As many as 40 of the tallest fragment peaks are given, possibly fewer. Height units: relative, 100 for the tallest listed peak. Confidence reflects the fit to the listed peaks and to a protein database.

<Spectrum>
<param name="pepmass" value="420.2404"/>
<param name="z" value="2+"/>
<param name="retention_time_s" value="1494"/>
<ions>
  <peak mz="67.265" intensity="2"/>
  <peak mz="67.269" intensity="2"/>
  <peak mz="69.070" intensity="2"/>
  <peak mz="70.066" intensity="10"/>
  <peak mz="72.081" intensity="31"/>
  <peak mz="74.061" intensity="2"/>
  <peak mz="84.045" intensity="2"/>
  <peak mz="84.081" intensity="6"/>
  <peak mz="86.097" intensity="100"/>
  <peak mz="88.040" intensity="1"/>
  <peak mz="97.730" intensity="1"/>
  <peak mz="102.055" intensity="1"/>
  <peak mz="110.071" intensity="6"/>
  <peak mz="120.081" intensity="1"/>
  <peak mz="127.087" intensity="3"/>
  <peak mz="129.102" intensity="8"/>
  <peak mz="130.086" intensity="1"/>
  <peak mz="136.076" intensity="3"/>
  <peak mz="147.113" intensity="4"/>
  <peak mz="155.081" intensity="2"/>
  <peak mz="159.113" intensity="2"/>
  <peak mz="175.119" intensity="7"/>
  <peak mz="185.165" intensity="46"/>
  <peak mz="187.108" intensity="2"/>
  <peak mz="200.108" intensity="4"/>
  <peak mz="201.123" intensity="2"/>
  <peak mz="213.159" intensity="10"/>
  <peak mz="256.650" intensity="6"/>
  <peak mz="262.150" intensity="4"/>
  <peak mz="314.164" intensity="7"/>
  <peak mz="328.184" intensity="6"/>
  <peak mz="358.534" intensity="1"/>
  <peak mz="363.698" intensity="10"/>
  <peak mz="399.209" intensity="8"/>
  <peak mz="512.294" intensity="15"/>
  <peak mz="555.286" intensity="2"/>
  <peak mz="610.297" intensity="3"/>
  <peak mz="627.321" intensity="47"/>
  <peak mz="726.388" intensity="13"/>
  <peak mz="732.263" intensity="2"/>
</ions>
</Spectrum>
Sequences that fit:
1. IVDLHSR	very strong
Modified residues: none; Formula: C36H62N12O11; Calculated mass: 838.4661 Da; Share of listed intensity explained: 83%; Cleavages seen: 6 of 6; From protein: DNA replication licensing factor MCM6 (MCM6, Q14566); Position in protein: 552-558; Organism: Homo sapiens
Peak annotations: 175.119 [y1], 262.150 [y2], 399.209 [y3], 512.294 [y4], 256.650 [y4++], 627.321 [y5], 314.164 [y5++], 726.388 [y6], 363.698 [y6++], 213.159 [b2], 328.184 [b3], 610.297 [y5-NH3], 185.165 [a2], 72.081 [imm(V)], 86.097 [imm(L/I)], 88.040 [imm(D)], 110.071 [imm(H)]

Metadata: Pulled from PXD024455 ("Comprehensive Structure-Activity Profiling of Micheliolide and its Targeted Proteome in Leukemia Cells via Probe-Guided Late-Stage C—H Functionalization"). Sample species: Homo sapiens. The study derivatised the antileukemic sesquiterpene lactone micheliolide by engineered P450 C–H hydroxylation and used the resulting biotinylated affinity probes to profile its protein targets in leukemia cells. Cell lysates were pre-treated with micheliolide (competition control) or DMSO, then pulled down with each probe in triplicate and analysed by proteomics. Conditions of this sample: strain: M9-ENL1; material: cell lysate; extract: neutravidin pull-down with biotinylated micheliolide probe. The protein sample was treated with trypsin for digestion. MS instrument: Q Exactive Plus | fragmentation: HCD.